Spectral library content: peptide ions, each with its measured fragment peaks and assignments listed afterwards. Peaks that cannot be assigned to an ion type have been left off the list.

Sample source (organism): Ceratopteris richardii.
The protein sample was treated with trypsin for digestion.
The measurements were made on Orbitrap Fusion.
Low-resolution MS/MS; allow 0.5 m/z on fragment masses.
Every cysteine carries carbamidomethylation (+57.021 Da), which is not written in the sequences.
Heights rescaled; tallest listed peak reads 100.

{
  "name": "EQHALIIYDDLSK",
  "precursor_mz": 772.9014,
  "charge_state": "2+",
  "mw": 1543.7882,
  "mass": [448.0,561.1,576.9,579.2,644.3,674.1,692.2,740.2,741.1,763.9,787.3,853.2,854.2,966.2,1079.2,1080.3,1150.4],
  "rel_int": [4.1,5.7,4.7,3.3,15.7,6.1,4.6,10.8,4.1,100.0,3.4,12.4,6.3,9.5,10.3,8.0,5.1],
  "annotation": ["b4-H2O","b5-H2O","y5","b5","y11++","b6-H2O","b6","y6","y6 isotope","p-H2O++","b7-H2O","y7","y7 isotope","y8","y9","y9 isotope","y10"]
}
ID confidence: confident

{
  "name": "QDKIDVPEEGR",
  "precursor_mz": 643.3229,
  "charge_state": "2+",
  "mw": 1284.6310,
  "mass": [521.8,582.3,587.3,588.3,634.5,682.3,686.3,687.3,801.3,802.4,914.5,915.4],
  "rel_int": [4.1,3.1,13.0,2.3,100.0,5.7,4.8,1.6,4.4,2.2,3.9,1.3],
  "annotation": ["y9++","b5-H2O","y5","y5 isotope","p-H2O++","b6-NH3","y6","y6 isotope","y7","y7 isotope","y8","y8 isotope"]
}
ID confidence: confident

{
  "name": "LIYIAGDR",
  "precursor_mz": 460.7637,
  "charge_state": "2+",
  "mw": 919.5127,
  "mass": [199.1,227.1,272.1,347.1,390.2,418.1,503.2,531.1,574.2,694.1,695.1],
  "rel_int": [21.7,24.6,8.5,22.6,10.0,18.4,11.3,19.0,17.2,100.0,34.7],
  "annotation": ["a2","b2","y2-H2O","y3","b3","y4","b4","y5","b5","y6","y6 isotope"]
}
ID confidence: confident